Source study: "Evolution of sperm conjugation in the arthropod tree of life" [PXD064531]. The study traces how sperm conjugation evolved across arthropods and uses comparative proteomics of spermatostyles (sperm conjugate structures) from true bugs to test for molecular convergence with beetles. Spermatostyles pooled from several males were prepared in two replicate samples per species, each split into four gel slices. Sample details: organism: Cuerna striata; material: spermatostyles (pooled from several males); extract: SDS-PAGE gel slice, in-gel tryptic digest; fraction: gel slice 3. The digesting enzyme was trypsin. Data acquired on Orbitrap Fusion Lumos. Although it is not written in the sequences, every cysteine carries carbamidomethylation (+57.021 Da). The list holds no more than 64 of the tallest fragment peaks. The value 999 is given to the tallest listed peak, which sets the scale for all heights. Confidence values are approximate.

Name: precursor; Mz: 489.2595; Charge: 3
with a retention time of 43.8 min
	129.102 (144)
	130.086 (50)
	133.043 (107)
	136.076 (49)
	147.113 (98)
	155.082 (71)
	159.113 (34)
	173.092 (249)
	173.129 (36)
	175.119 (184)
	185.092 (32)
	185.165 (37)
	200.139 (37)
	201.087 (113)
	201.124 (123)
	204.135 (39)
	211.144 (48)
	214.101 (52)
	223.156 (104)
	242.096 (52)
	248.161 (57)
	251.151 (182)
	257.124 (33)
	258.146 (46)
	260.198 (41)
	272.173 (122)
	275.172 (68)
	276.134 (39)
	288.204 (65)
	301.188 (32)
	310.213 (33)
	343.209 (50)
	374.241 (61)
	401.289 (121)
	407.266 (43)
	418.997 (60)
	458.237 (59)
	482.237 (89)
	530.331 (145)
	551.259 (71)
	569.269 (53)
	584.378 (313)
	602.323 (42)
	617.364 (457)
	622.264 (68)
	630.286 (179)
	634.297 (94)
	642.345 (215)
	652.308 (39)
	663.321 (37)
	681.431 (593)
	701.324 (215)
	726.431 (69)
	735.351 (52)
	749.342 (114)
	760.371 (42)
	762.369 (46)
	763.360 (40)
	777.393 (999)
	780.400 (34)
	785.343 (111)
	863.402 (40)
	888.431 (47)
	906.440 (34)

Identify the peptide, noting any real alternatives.
HLSSGSTDPPLVAGK
Probability: 99%

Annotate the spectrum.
{"129.10": "y1-H2O", "130.09": "y1-NH3", "147.11": "y1", "204.14": "y2", "223.16": "a2", "251.15": "b2", "258.15": "y3-NH3", "275.17": "y3", "276.13": "b6-H2O 2+", "310.21": "internal PLV", "374.24": "y4", "407.27": "internal PPLV", "482.24": "b5", "551.26": "b6-H2O", "569.27": "b6", "584.38": "y6", "652.31": "b7-H2O", "681.43": "y7", "785.34": "b8"}
Probable co-eluting peptide: AECSELLR, charge 2, m/z 489.24; its peaks: y1 175.12, b2 201.09, y2 288.20, y3 401.29, y4 530.33, y5 617.36, y6 777.39, y7 906.44